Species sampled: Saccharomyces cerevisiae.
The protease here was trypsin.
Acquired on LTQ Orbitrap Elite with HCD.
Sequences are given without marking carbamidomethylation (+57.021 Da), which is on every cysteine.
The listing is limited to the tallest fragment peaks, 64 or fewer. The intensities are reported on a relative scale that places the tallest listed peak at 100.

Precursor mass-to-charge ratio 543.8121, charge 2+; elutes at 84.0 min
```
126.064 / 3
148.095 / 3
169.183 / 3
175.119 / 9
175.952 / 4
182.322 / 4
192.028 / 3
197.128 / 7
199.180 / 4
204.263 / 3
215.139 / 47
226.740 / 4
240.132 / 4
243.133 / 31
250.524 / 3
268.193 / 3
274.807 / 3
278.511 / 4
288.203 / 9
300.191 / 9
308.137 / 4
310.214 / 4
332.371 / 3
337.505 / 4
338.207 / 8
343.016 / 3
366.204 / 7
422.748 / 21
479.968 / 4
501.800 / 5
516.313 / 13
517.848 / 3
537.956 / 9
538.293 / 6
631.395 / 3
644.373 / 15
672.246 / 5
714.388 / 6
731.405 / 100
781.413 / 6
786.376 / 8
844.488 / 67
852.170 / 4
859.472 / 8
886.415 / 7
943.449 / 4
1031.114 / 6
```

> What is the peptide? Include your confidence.
EIISQK[+100.0160]IR, probability 99%

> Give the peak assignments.
  175.119 y1
  288.203 y2
  516.313 y3
  644.373 y4
  731.405 y5
  366.204 y5++
  844.488 y6
  422.748 y6++
  243.133 b2
  338.207 b3-H2O
  781.413 b6-H2O
  215.139 a2

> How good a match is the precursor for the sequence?
A theoretical m/z of 543.8113 puts the error at +1.4 ppm.